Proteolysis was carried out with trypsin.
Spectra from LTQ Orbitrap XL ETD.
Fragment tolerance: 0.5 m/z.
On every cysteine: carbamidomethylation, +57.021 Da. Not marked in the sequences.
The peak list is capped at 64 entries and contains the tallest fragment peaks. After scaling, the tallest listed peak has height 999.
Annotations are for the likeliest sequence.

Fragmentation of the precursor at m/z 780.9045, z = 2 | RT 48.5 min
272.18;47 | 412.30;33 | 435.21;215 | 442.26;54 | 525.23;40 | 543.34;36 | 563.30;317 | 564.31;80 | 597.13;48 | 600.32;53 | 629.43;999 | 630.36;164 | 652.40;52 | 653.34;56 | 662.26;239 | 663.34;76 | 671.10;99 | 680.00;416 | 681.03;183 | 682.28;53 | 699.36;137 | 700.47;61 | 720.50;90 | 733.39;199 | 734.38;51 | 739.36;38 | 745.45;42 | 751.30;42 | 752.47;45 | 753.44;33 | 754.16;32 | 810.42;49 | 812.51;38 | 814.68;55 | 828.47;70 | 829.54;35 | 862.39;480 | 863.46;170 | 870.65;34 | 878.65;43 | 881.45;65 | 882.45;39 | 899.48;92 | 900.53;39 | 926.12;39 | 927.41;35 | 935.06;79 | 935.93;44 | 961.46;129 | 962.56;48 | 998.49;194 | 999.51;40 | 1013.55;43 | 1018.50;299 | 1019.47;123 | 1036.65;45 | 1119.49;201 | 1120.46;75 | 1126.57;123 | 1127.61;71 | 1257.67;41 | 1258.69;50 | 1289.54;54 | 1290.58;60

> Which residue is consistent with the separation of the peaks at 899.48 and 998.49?
The interval measures 99.01 and matches valine (V), residue mass 99.07.

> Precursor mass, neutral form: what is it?
1559.794 Da [(m/z − 1.00728) × 2].

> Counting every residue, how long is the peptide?
15 amino acid residues.

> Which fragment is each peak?
y(2)	272.18
y(3)	435.21
y(4)	563.30
y(5)	662.26
y(6)	733.39
y(7)	862.39
y(8)	961.46
y(9)	1018.50
y(10)	1119.49
y(14)²⁺	745.45
b(5)	442.26
b(6)	543.34
b(7)	600.32
b(8)	699.36
b(9)	828.47
b(10)	899.48
b(11)	998.49
b(12)	1126.57
b(13)	1289.54
b(6)-H2O	525.23
b(9)-H2O	810.42
b(10)-H2O	881.45
y(4) 13C	564.31
y(5) 13C	663.34
b(8) 13C	700.47
y(6) 13C	734.38
b(9) 13C	829.54
y(7) 13C	863.46
b(10)-H2O 13C	882.45
b(10) 13C	900.53
y(8) 13C	962.56
b(11) 13C	999.51
y(9) 13C	1019.47
y(10) 13C	1120.46
b(12) 13C	1127.61

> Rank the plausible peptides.
AAADLTGVEAVQYPR (confidence 0.99)